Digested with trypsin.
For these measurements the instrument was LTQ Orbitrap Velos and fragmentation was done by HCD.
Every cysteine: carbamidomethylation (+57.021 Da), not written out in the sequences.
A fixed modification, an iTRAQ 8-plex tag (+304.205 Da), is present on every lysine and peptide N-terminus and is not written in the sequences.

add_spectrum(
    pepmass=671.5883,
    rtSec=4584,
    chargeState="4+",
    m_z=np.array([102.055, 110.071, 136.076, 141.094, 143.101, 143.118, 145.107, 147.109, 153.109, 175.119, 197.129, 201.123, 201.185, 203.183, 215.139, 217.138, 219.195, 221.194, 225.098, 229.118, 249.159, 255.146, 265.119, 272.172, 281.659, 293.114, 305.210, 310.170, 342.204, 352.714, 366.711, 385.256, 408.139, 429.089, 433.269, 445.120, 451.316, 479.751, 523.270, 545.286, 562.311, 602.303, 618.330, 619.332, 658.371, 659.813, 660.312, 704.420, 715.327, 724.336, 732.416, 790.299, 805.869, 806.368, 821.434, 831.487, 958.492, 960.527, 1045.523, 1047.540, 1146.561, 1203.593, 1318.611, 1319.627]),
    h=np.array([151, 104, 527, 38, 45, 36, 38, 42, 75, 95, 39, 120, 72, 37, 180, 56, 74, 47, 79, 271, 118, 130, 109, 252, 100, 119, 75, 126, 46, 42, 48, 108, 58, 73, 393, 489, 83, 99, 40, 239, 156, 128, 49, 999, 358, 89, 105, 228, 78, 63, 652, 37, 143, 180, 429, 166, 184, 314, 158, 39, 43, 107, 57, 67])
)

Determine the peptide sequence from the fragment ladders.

The precursor ion (m/z 671.5883, charge 4+) has a neutral mass of 2682.324 Da.

y fragments, read from the C-terminus, starting with one water and one proton (19.018):
y1 175.119: +156.101 = R
y2 272.172: +97.053 = P
y3 385.256: +113.084 = L/I
y4 545.286: +160.030 = C(+57.02)
y5 658.371: +113.085 = L/I
y6 821.434: +163.063 = Y
y7 958.492: +137.058 = H
y8 1045.523: +87.031 = S
y9 1146.561: +101.038 = T
y10 1203.593: +57.032 = G
y11 1318.611: +115.018 = D
From the last y ion to the whole peptide (MH+): 1364.72 = a stretch that the mass alone does not identify

With a proton (1.007) as the starting point, the b ladder from the N-terminus reads:
b1 433.269: +432.262 = Q with the terminal +304.21
b2 562.311: +129.042 = E
b3 619.332: +57.021 = G
b4 732.416: +113.084 = L/I
b5 831.487: +99.071 = V
b6 960.527: +129.040 = E

The complement of y 1318.611 lies 405.20 from b 960.527: a stretch that the mass alone does not identify

What the steps support is QEGLVE{405.20}DGTSHYLCLPR; they leave the rest open. Each L may be isoleucine.

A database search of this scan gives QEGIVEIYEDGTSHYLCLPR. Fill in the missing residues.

IYE weighs 405.190, for the gap of 405.20.
Calculated mass 2682.327 Da; observed 2682.324 Da.

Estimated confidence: 0.99
Peaks accounted for:
Imm-E 102.055
Imm-H 110.071
Imm-Y 136.076
y1 175.119
internal VE-CO 201.123
internal SH 225.098
internal VE 229.118
y2-NH3 255.146
internal YE-CO 265.119
y2 272.172
internal YE 293.114
cleaved tag 305.210
internal IVE 342.204
y3 385.256
internal YED 408.139
b1 433.269
y7++ 479.751
y8++ 523.270
y4 545.286
b2 562.311
y10++ 602.303
b3 619.332
y5 658.371
y11++ 659.813
y11++ isotope 660.312
a4 704.420
y12-H2O++ 715.327
y12++ 724.336
b4 732.416
y13++ 805.869
y13++ isotope 806.368
y6 821.434
b5 831.487
y7 958.492
b6 960.527
y8 1045.523
y9 1146.561
y10 1203.593
y11 1318.611
y11 isotope 1319.627